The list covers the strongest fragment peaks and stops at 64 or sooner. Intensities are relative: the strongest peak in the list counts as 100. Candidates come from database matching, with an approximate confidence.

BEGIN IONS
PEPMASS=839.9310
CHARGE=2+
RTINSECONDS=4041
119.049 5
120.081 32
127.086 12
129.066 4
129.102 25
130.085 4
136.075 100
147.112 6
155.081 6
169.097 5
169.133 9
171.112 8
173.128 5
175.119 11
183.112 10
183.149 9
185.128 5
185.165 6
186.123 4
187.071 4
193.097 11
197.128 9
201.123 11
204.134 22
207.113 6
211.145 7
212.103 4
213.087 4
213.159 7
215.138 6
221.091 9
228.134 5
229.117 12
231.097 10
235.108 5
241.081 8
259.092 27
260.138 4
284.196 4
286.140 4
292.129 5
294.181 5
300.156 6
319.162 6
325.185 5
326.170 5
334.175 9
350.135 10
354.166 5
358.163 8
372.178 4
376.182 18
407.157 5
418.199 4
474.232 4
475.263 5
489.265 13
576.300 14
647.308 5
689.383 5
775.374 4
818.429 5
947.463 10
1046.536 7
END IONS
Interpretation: LGYADLVEELSLGDGK 99%
Elemental formula: C74H119N17O27
Theoretical neutral mass: 1677.8461 Da
Explained intensity: 50%
Cleavages seen: 12 of 15
Measured neutral mass: 1677.847 Da
Order taken from the database: L1-G2, A4-L6
Fragment assignments: 129.102 y1-H2O | 130.085 y1-NH3 | 136.075 immonium Y | 147.112 y1 | 171.112 b2 | 186.123 y2-H2O | 204.134 y2 | 286.140 int. LGD | 292.129 int. GYA | 300.156 int. ADL | 319.162 y3 | 334.175 b3 | 350.135 int. YAD | 354.166 int. EEL-H2O | 358.163 int. VEE | 372.178 int. EEL | 376.182 y4 | 407.157 int. GYAD | 474.232 y9++ | 489.265 y5 | 576.300 y6 | 689.383 y7 | 818.429 y8 | 947.463 y9 | 1046.536 y10

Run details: Proteolysis: trypsin. Method used for fragmentation: HCD.